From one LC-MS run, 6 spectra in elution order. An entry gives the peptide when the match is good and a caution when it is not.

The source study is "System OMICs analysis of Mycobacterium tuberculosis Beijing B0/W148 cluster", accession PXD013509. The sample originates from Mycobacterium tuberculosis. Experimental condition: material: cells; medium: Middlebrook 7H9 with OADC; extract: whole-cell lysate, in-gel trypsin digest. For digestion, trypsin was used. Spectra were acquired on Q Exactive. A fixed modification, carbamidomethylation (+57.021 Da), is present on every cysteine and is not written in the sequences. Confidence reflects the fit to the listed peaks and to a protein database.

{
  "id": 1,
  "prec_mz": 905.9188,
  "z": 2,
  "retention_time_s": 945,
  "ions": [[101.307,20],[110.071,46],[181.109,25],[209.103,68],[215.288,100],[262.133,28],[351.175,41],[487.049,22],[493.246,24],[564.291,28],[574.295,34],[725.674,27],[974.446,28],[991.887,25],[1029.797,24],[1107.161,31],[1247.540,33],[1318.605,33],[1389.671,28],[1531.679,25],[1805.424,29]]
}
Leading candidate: HAAAAAAGTDVEGDGAAEAR
ID confidence: probable
Alternative assignments: -
Neutral mass: 1809.823 Da | Stretches of unproven order: H1-A2, G8-D10, V11-D14, G15-R20
Annotation: 574.295 (y6); 974.446 (y10); 1247.540 (y13); 1318.605 (y14); 1531.679 (y17); 209.103 (b2); 351.175 (b4); 493.246 (b6); 564.291 (b7); 262.133 (b3-H2O); 181.109 (a2); 110.071 (Imm-H)

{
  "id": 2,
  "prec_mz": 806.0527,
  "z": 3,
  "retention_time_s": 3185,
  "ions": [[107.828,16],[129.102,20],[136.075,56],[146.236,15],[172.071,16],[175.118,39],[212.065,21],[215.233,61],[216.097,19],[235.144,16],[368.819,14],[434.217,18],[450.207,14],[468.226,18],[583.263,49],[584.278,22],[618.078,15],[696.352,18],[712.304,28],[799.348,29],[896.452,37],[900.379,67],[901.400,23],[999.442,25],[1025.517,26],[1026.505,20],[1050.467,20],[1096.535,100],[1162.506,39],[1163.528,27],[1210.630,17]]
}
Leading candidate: LSPSGVAVDSAGNVYVTSEGMYGR
ID confidence: probable
Alternative assignments: -
Neutral mass: 2415.136 Da | Stretches of unproven order: L1-V14, G20-G23
Annotation: 175.118 (y1); 583.263 (y5); 712.304 (y6); 799.348 (y7); 900.379 (y8); 999.442 (y9); 1162.506 (y10); 216.097 (int. SAG); 136.075 (Imm-Y)

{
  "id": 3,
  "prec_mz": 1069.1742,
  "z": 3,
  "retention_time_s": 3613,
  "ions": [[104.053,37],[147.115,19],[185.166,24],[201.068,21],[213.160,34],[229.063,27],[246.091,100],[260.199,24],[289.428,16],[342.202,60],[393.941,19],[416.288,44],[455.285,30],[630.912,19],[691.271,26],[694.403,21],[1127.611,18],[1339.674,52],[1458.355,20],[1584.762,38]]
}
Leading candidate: MNVDTDTQYAFTRPIAGHMFTNYDGVLK
ID confidence: possible
Alternative assignments: -
Neutral mass: 3204.501 Da
Annotation: 147.115 (y1); 260.199 (y2); 416.288 (y4); 246.091 (b2); 229.063 (b2-NH3); 104.053 (Imm-M)

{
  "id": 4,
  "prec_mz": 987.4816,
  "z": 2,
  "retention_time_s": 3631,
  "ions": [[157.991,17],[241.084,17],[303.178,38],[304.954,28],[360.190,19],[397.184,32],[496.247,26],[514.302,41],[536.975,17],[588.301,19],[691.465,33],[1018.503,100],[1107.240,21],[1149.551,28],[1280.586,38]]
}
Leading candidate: VVPGGGQVMMPAFDIGDAGR
ID confidence: probable
Alternative assignments: -
Neutral mass: 1972.949 Da | Stretches of unproven order: V1-V8, P11-D14, I15-D17, A18-R20
Annotation: 303.178 (y3); 588.301 (y6); 1018.503 (y10); 1149.551 (y11); 1280.586 (y12); 397.184 (int. PGGGQ)

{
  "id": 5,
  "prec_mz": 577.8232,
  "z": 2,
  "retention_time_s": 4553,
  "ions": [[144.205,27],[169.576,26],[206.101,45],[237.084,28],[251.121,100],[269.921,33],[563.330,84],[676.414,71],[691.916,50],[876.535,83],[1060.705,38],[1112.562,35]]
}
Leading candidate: MFTVLFALGR
ID confidence: probable
Alternative assignments: -
Neutral mass: 1153.632 Da | Stretches of unproven order: M1-F2, T3-V4, F6-R10
Annotation: 563.330 (y5); 676.414 (y6); 876.535 (y8); 251.121 (a2)

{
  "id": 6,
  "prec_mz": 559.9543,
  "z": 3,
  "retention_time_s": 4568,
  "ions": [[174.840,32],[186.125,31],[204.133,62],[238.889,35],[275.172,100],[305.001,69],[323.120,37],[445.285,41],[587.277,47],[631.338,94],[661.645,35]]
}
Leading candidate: GPFGEVIEAFADGLAGK
ID confidence: probable
Alternative assignments: -
Neutral mass: 1676.841 Da | Stretches of unproven order: G1-V6, I7-F10, A11-D12, G13-L14, G16-K17
Annotation: 204.133 (y2); 275.172 (y3); 445.285 (y5); 631.338 (y7); 587.277 (b6)